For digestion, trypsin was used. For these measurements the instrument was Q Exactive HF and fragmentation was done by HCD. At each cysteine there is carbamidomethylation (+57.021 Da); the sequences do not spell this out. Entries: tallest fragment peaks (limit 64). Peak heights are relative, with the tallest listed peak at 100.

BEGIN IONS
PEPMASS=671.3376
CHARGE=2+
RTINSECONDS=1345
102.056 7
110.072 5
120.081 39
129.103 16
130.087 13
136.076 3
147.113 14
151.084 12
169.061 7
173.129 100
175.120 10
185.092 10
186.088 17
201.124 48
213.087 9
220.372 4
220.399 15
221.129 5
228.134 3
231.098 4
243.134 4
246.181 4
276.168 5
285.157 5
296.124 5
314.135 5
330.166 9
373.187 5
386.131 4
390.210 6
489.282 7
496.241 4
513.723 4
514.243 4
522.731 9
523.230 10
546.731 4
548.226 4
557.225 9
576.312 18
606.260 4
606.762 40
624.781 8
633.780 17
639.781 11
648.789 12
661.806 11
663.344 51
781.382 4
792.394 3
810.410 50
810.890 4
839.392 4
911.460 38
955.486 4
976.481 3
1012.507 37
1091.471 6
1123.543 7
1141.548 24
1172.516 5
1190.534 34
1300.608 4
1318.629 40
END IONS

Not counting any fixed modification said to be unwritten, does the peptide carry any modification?
No, none to report.

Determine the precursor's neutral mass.
That works out to 1340.661 Da: (m/z − 1.00728) × 2.

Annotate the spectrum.
175.120 = y1, 276.168 = y2, 390.210 = y3, 489.282 = y4, 576.312 = y5, 663.344 = y6, 810.410 = y7, 911.460 = y8, 1012.507 = y9, 1141.548 = y10, 201.124 = b2, 330.166 = b3, 373.187 = y3-NH3, 792.394 = y7-H2O, 1123.543 = y10-H2O, 173.129 = a2, 213.087 = internal ET-H2O, 231.098 = internal ET, 243.134 = internal LE, 102.056 = imm E, 120.081 = imm F

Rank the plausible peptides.
SLETTFSSVNTR - almost certain

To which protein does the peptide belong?
Serine/arginine (SR)-type shuttling mRNA binding protein NPL3 (NPL3, Q01560), residues 224 to 235.

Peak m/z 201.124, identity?
m/z 201.124 is b2: the first 2 residues (SL), charge 1+.

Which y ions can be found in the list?
y1, y2, y3, y4, y5, y6, y7, y8, y9 and y10.

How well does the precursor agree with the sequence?
The calculated m/z is 671.3359, so the error is +2.6 ppm.